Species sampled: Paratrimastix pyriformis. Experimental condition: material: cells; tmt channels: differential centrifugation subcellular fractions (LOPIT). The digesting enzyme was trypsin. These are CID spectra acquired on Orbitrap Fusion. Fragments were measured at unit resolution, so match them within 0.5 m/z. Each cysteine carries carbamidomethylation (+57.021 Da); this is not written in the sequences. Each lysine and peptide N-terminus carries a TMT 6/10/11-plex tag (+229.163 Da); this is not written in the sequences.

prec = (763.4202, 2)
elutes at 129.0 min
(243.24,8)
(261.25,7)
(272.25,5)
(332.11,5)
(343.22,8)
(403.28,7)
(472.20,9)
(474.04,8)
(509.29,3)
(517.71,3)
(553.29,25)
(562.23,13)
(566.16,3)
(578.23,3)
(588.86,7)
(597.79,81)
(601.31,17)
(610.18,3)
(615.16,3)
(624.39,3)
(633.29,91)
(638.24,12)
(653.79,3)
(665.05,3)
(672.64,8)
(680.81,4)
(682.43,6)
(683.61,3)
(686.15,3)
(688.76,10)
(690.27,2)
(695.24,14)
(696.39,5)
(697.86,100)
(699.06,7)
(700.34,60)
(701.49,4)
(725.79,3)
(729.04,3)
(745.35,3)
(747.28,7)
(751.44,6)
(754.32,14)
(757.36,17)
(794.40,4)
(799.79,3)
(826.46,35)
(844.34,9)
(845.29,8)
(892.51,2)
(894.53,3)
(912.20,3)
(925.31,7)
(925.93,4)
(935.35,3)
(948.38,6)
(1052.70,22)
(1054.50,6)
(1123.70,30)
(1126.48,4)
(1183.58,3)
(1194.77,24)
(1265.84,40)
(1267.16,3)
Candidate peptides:
1. LEEVGPPTAAAEL - confident
Modified residues: only the fixed ones; Molecular formula: C65[13C]4H113N14[15N]O23; Precursor mass error: +1.3 ppm; Share of listed intensity explained: 42%; Protein match: Eukaryotic translation initiation factor 6 (EIF6, A0ABQ8UQ46); Residues: 223-235; Observed mass: 1524.826 Da; Cleavage: one end was not made by the enzyme
Peaks accounted for: 243.24 is y2-H2O | 261.25 is y2 | 332.11 is y3 | 343.22 is b1 | 403.28 is y4 | 472.20 is b2 | 474.04 is y5 | 601.31 is b3 | 672.64 is y7 or a4 | 682.43 is b4-H2O | 683.61 is b4-H2O M+1 | 700.34 is b4 | 701.49 is b4 M+1 | 751.44 is y8-H2O | 754.32 is parent-H2O 2+ | 757.36 is b5 | 826.46 is y9 | 1052.70 is b8 | 1054.50 is y11 | 1123.70 is b9 | 1183.58 is y12 | 1194.77 is b10 | 1265.84 is b11